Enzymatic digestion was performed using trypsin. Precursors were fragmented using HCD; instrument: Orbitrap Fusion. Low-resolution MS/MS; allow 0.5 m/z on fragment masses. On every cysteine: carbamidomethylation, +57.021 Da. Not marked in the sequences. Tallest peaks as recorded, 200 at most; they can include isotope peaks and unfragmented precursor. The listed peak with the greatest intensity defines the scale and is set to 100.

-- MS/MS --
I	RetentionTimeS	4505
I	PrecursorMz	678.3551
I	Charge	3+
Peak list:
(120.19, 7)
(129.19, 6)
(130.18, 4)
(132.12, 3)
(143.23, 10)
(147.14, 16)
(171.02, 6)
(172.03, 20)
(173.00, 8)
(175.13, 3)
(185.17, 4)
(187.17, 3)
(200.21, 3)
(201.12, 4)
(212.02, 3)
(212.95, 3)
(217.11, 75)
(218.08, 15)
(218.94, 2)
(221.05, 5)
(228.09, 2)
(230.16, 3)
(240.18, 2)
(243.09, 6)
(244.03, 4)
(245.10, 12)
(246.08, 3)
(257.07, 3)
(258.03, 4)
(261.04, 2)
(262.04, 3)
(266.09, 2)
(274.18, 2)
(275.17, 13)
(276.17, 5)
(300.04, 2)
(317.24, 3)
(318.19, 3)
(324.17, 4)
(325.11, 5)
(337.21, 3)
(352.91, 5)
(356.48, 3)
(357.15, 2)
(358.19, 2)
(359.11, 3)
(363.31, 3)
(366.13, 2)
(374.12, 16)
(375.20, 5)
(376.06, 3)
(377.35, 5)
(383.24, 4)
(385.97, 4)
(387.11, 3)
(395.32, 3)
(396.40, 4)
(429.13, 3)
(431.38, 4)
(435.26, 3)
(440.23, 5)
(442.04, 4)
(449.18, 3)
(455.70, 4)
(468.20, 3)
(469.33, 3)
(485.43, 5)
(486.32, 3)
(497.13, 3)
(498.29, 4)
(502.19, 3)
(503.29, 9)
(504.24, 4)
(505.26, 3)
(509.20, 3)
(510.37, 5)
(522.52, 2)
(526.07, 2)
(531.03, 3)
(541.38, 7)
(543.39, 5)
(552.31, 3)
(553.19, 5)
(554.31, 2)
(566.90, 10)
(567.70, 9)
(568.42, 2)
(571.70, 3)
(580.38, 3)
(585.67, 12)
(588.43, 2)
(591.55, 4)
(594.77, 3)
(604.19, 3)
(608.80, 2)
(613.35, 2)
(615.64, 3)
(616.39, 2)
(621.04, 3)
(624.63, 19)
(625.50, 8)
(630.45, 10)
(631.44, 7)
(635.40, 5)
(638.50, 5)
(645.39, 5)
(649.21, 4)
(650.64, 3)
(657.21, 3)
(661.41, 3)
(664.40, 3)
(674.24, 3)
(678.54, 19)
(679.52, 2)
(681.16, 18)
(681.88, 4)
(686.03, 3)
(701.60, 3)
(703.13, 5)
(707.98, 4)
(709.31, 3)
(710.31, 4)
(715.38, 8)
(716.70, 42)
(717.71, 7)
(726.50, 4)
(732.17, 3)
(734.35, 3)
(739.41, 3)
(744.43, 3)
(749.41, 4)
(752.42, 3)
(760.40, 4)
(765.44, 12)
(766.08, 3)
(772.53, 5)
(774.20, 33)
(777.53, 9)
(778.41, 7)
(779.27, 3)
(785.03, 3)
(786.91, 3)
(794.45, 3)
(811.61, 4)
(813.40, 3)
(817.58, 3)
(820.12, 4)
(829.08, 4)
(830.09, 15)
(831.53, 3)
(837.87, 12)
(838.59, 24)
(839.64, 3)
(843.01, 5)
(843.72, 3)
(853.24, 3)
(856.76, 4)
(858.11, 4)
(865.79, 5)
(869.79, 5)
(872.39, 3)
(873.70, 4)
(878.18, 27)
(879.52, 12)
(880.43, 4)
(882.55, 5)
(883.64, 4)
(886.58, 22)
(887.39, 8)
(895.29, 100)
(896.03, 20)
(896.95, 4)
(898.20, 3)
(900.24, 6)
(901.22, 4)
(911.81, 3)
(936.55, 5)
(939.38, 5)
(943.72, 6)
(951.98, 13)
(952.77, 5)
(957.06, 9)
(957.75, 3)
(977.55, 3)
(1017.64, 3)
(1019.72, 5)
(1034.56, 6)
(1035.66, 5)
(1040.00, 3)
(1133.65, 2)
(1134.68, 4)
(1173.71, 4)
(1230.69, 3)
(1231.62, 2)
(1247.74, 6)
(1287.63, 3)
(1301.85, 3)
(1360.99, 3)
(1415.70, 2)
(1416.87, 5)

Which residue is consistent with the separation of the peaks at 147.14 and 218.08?
The gap is 70.94, which matches alanine (A), residue mass 71.04.

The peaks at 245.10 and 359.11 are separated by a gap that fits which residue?
Gap of 114.01 observed, consistent with residue mass 114.04 for asparagine (N).

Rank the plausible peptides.
1. MINQDAIDLFNRVEVGAK: near certain

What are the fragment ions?
895.29 [y16++]; 217.11 [a2]; 716.70 [y13++ or b12++]; 774.20 [y14++]; 624.63 [y11++]; 681.16 [y12++]; 374.12 [y4]; 147.14 [y1]; 218.08 [y2]; 951.98 [y17++]; 275.17 [y3]; 837.87 [y15++]; 245.10 [b2]; 566.90 [y10++]; 503.29 [y5]; 1247.74 [y11]; 375.20 [y4 isotope]; 359.11 [b3]

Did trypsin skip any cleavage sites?
1: after R12.

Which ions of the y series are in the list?
y1, y2, y3, y4, y5, y10, y11, y12, y14, y15, y16 and y17.

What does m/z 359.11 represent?
The ion observed at m/z 359.11 is b3. It represents the first 3 residues (MIN), charge 1+.

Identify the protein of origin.
L,D-transpeptidase (BK022_18195, A0A1S1P385), residues 283 to 300 (other genes whose proteins hold it: 1).